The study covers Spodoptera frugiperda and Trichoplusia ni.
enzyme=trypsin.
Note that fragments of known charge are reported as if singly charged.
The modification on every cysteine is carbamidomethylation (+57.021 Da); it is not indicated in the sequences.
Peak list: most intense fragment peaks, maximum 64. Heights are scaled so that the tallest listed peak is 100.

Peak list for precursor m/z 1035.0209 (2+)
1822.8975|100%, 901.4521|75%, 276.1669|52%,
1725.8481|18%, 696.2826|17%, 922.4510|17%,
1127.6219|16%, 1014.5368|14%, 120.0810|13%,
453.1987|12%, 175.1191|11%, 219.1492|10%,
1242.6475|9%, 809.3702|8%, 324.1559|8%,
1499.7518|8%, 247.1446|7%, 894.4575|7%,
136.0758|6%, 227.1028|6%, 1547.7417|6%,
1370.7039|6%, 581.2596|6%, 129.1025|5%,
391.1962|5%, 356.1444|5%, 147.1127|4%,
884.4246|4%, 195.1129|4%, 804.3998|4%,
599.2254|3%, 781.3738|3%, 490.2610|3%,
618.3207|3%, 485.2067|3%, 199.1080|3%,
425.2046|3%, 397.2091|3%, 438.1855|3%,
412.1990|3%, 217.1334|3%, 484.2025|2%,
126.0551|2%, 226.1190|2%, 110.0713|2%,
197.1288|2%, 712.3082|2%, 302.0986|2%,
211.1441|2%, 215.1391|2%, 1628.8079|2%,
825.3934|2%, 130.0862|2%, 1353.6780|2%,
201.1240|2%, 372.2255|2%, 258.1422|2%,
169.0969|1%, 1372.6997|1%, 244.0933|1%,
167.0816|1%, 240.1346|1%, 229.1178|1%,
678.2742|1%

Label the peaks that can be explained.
[(120.0810, "immonium F"), (175.1191, "y1"), (195.1129, "internal PP"), (199.1080, "internal PE-28"), (201.1240, "internal DL-28"), (211.1441, "internal LP"), (219.1492, "a2"), (227.1028, "internal PE"), (229.1178, "internal DL"), (244.0933, "internal QD"), (247.1446, "b2"), (276.1669, "y2"), (324.1559, "internal PPE"), (356.1444, "internal PEE"), (391.1962, "y3"), (412.1990, "internal PWQ"), (453.1987, "internal PPEE"), (484.2025, "internal PEEQ"), (490.2610, "y4"), (581.2596, "internal PPEEQ"), (618.3207, "y5"), (696.2826, "internal PPEEQD"), (804.3998, "y6"), (884.4246, "y7-17"), (901.4521, "y7"), (1014.5368, "y8"), (1127.6219, "y9"), (1242.6475, "y10"), (1353.6780, "y11-17"), (1370.7039, "y11"), (1499.7518, "y12"), (1725.8481, "y14"), (1822.8975, "y15")]

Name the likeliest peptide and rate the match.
{"VFPPEEQDLLPWQVDTR": 0.99}

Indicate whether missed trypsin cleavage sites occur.
No missed sites.